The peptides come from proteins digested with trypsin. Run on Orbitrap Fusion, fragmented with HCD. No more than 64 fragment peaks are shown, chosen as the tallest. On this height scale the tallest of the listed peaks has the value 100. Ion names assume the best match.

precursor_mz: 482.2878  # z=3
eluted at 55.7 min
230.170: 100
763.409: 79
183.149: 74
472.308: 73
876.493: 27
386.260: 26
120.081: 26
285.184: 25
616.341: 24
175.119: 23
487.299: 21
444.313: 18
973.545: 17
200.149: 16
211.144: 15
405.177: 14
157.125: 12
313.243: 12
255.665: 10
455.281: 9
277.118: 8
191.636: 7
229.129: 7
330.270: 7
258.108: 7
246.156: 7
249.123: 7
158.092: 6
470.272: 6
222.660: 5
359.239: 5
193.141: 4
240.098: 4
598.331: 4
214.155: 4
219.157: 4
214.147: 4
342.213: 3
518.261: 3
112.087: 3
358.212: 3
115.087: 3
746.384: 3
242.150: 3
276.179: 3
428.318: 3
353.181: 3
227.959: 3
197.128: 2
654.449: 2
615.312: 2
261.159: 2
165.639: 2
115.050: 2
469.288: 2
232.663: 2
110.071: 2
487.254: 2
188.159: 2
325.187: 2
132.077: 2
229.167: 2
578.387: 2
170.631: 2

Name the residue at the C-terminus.
Arginine (R).

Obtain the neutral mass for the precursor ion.
The value is 1443.842 Da, the product of (m/z − 1.00728) and 3.

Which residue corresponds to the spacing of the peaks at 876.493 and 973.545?
The observed gap, 97.052, agrees with the residue mass of proline (P), 97.053.

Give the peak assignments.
{"230.170": "tag ion", "763.409": "y6", "183.149": "int PI-CO", "472.308": "b2", "876.493": "y7", "120.081": "immonium F", "285.184": "b3^2+", "616.341": "y5", "175.119": "y1", "487.299": "y4", "444.313": "a2", "973.545": "y8", "211.144": "int PI", "405.177": "int FEQ", "455.281": "b2-NH3", "277.118": "int FE", "229.129": "y2-NH3", "258.108": "int EQ", "246.156": "y2", "249.123": "int FE-CO", "158.092": "y1-NH3", "470.272": "y4-NH3", "359.239": "y3", "240.098": "int EQ-H2O", "598.331": "y5-H2O", "214.155": "int QI-CO", "342.213": "y3-NH3", "518.261": "int IFEQ", "112.087": "immonium R-NH3", "358.212": "int PIF", "746.384": "y6-NH3", "242.150": "int QI", "276.179": "b3-H2O^2+", "615.312": "int PIFEQ", "261.159": "int IF", "469.288": "y4-H2O", "487.254": "int PIFE", "325.187": "y8^3+"}

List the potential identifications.
NK[+229.1629]PIFEQIAR [0.99]